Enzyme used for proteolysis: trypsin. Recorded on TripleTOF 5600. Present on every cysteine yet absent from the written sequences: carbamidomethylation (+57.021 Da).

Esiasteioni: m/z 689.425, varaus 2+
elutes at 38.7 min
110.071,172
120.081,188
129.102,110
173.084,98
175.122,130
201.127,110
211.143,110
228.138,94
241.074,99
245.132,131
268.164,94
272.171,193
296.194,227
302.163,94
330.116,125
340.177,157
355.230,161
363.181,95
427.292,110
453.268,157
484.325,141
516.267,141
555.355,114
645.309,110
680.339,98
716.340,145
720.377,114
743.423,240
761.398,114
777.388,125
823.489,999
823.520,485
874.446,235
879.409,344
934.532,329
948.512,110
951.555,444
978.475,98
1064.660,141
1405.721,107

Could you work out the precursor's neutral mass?
1376.835 Da, obtained as 2 × (m/z − 1.00728).

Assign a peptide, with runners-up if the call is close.
VTLLQPLELVPR (almost certain)

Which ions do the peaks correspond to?
y1+ at 175.122, b2+ at 201.127, int PL at 211.143, y2+ at 272.171, b3-H2O+ at 296.194, b4+ at 427.292, int PLEL at 453.268, y4+ at 484.325, b5+ at 555.355, y7+ at 823.489, y8-NH3+ at 934.532, y8+ at 951.555, y9+ at 1064.660